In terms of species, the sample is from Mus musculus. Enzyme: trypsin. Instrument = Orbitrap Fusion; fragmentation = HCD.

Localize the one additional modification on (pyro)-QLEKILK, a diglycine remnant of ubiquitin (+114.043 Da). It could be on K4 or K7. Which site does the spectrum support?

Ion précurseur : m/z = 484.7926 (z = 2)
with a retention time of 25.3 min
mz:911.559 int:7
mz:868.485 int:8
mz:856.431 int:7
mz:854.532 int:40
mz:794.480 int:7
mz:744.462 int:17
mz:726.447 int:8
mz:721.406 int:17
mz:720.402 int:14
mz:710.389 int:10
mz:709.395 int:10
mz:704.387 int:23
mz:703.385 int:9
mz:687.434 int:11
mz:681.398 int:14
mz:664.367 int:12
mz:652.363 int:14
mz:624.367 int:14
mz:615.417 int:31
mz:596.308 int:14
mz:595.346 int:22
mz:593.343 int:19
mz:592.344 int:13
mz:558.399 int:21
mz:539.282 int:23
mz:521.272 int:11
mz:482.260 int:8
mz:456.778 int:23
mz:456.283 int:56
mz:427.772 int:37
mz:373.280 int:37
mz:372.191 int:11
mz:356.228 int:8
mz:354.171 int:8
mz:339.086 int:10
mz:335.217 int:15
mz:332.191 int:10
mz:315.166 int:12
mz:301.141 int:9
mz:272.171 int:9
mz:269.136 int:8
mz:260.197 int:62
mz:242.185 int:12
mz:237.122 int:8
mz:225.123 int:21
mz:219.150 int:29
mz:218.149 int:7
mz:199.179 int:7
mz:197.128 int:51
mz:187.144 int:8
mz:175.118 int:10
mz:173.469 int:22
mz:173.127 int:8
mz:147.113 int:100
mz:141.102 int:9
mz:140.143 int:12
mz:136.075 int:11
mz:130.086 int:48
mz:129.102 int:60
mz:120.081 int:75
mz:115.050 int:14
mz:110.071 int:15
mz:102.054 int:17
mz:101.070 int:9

Answer: K4 ((pyro)-QLEK(gg)ILK). It is K4, and not K7, that fits y1 at 147.113, y2 at 260.197 and y3 at 373.280.

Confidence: high, 98%
Assignments: y1 at 147.113; y2 at 260.197; y3 at 373.280; y4 at 615.417; y5 at 744.462; b2 at 225.123; b4 at 596.308; y1-H2O at 129.102; y1-NH3 at 130.086; y2-H2O at 242.185; y5-H2O at 726.447; a2 at 197.128; immonium Q at 101.070; immonium E at 102.054